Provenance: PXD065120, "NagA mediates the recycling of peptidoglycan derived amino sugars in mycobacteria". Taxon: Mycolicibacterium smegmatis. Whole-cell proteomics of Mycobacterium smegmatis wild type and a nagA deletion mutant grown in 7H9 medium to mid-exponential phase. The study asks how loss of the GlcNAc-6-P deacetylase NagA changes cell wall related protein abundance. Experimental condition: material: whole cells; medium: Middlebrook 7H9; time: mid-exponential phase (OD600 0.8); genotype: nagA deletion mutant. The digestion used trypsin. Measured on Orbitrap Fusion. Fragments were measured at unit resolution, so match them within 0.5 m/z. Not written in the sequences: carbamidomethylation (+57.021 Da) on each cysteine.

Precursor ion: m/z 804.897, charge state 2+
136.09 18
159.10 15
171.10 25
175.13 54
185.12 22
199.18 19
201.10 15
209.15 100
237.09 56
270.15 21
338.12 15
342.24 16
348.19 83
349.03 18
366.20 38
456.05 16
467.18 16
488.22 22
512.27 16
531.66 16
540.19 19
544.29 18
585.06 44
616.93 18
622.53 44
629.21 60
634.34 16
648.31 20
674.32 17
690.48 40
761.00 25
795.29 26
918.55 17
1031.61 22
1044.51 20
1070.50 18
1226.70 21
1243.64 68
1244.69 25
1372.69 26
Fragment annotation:
175.13,y1
488.22,y4
690.48,y6
918.55,y8
1031.61,y9
1243.64,y11
622.53,y11++
1372.69,y12
237.09,b2
366.20,b3
1226.70,y11-NH3
348.19,b3-H2O
674.32,b6-NH3
209.15,a2
338.12,a3
1244.69,y11 isotope
Peptide: HVEPDLLDSDVVDR
How sure: 99%
Modifications: none
Backbone bonds with an ion: 7 of 13
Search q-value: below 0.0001
From protein: Glucose-6-phosphate 1-dehydrogenase (zwf, A0QP90)
Protein positions: 70-83
Species: Mycolicibacterium smegmatis
Precursor neutral mass: 1607.779 Da